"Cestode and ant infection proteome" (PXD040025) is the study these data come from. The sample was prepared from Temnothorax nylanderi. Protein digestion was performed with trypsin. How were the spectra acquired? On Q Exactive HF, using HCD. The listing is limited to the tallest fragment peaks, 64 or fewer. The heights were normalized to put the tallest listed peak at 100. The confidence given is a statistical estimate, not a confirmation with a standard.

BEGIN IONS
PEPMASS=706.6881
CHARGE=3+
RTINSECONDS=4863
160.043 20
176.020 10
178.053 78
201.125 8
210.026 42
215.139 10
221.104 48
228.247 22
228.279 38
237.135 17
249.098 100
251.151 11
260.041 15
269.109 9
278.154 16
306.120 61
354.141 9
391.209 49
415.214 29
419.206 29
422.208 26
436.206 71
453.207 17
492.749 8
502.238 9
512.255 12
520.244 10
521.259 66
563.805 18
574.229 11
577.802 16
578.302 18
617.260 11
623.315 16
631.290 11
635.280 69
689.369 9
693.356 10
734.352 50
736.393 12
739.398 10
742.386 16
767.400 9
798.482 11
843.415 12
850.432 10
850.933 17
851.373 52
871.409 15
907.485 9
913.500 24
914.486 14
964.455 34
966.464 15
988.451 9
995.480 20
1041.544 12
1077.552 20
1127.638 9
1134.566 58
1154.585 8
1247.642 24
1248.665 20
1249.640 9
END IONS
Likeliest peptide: [Gln->pyro-Glu]-QHGITDVHIGLIGYAEHM[Oxidation]K, fairly high
Modifications: cyclisation to pyroglutamate on the N-terminus and oxidation on M18; Elemental formula: C94H144N26O28S; Theoretical neutral mass: 2117.0364 Da; Backbone bonds with an ion: 12 of 18; Order not fixed by the main ion series: Q1-H2, G13-Y14, A15-K19
Fragment annotation: y5 (631.290), y7 (851.373), y8 (964.455), y9 (1077.552), y10 (1134.566), y11 (1247.642), y13^2 (742.386), y15^2 (850.432), b2 (249.098), b3 (306.120), b4 (419.206), b5 (520.244), b6 (635.280), b7 (734.352), b8 (871.409), b8^2 (436.206), b9^2 (492.749), b10^2 (521.259), b11 (1154.585), b11^2 (577.802), y18-17^2 (995.480), b5-18 (502.238), b6-18 (617.260), b9-18 (966.464), b10-18^2 (512.255), a2 (221.104), a4 (391.209), a8 (843.415), internal IT (215.139), internal VH (237.135), internal HI (251.151), internal TDVH (453.207), b11^2 iso1 (578.302), y15^2 iso1 (850.933)